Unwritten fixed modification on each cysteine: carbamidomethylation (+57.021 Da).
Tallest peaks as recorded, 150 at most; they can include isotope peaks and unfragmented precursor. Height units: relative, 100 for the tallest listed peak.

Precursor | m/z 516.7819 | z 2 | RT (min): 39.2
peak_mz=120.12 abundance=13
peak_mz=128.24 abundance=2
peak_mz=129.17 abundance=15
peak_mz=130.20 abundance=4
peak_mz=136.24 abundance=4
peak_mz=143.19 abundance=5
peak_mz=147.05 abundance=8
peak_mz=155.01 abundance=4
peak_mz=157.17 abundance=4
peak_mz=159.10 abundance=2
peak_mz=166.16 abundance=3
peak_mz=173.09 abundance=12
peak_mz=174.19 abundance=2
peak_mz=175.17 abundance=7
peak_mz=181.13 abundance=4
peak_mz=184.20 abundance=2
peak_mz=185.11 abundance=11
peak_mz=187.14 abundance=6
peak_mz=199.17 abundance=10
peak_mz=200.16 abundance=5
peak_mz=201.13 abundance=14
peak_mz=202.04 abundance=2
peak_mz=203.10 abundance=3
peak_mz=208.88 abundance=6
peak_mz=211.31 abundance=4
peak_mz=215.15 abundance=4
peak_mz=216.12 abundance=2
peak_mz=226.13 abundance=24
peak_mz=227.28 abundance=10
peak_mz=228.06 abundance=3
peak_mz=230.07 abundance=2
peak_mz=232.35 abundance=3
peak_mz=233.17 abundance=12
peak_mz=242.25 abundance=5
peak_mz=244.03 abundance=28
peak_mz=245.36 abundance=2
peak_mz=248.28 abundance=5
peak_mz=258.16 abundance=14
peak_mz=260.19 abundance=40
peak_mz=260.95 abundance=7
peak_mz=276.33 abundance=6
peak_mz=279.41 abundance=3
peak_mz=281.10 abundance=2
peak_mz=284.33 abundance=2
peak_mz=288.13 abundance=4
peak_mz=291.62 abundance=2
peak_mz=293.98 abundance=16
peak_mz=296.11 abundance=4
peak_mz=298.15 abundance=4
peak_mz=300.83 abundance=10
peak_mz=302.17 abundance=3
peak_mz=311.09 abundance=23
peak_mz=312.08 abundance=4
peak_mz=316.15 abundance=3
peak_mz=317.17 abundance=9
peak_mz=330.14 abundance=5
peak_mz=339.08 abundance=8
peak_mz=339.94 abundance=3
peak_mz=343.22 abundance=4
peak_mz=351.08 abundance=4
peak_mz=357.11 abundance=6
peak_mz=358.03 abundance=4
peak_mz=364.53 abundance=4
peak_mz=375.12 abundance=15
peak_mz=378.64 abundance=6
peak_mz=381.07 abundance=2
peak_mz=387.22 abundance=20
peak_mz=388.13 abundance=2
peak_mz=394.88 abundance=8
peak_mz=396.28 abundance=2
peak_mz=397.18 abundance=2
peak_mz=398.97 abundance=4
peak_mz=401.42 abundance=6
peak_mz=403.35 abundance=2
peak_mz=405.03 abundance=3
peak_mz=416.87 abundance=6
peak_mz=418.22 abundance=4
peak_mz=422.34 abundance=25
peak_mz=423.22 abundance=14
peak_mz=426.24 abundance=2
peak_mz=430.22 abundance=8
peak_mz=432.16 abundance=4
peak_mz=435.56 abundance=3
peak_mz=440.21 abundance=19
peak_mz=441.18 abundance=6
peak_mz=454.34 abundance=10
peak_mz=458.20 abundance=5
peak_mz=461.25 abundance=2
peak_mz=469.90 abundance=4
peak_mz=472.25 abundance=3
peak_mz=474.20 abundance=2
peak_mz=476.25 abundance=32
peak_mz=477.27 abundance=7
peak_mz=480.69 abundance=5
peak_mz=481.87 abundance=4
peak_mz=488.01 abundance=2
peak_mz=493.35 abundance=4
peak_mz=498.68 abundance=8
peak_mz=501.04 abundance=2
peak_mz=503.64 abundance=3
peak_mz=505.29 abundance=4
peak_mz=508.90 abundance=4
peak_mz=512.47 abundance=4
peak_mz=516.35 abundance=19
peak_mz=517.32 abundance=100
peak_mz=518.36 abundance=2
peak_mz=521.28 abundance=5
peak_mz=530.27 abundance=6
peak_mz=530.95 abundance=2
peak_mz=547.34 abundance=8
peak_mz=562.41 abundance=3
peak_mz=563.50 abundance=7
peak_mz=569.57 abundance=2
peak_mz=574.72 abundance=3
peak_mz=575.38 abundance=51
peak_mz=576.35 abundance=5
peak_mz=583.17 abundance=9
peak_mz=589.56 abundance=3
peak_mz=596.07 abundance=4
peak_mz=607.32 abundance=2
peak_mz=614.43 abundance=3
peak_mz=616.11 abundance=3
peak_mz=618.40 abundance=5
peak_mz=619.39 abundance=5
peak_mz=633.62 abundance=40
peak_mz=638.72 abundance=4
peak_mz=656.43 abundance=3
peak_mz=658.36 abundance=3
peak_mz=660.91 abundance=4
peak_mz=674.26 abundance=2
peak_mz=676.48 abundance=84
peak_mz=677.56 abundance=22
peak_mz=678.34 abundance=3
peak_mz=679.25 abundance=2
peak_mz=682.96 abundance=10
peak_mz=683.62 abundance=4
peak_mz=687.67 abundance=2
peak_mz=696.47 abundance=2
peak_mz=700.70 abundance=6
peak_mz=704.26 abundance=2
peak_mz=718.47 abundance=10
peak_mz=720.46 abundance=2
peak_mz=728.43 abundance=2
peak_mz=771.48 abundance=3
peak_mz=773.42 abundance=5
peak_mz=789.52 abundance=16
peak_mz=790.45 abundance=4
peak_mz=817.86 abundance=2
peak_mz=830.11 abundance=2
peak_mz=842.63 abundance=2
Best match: ENITVTDIK, 99%
Mods: none
Formula: C44H77N11O17
Assigned peaks: y6 676.48, y5 575.38, y2 260.19, y4 476.25, b2 244.03, b2-H2O 226.13, y6+i 677.56, b4-H2O 440.21, y7 789.52, y1-H2O 129.17, y3 375.12, y1 147.05, b3-H2O 339.08, y4+i 477.27, b7 773.42, y5+i 576.35, y7+i 790.45

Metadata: Sample species: Methylorubrum extorquens PA1. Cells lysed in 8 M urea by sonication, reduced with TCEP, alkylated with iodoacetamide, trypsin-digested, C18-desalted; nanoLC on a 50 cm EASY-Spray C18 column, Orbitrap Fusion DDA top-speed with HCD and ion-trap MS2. Conditions of this sample: strain: PA1; material: bacterial cells. The enzyme used for digestion was trypsin. Instrument used: Orbitrap Fusion. Fragmentation used: HCD. The fragment scans are low resolution (about ±0.5 m/z).